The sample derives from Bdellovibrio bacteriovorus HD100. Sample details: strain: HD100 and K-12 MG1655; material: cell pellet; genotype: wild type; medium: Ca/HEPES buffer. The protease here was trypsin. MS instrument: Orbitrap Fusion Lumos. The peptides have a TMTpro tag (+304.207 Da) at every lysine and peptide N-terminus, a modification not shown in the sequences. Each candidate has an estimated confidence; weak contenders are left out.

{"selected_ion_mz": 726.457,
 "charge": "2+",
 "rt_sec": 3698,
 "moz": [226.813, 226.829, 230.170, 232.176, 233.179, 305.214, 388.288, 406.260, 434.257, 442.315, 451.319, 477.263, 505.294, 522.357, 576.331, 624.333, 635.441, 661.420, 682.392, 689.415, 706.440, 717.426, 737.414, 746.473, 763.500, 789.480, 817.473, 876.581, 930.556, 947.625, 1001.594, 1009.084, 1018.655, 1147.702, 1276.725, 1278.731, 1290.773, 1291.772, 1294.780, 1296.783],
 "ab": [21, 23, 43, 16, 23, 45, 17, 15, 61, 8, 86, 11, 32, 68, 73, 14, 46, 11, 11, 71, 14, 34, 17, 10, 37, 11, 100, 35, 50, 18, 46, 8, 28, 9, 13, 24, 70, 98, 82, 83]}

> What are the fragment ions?
451.32 is y1, 522.36 is y2, 635.44 is y3, 763.50 is y4, 876.58 is y5, 947.63 is y6, 1018.66 is y7, 434.26 is b1, 505.29 is b2, 576.33 is b3, 689.42 is b4, 817.47 is b5, 930.56 is b6, 1001.59 is b7, 746.47 is y4-NH3, 406.26 is a1, 661.42 is a4, 789.48 is a5, 305.21 is tag ion

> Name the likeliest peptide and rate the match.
{"EAALQLAK": "95%"}

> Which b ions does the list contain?
b1, b2, b3, b4, b5, b6 and b7.

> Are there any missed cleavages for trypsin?
No, none.

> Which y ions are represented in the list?
y1, y2, y3, y4, y5, y6 and y7.

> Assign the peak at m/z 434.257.
m/z: 434.257 | Ion: b1 | Description: the first residue (E), charge 1+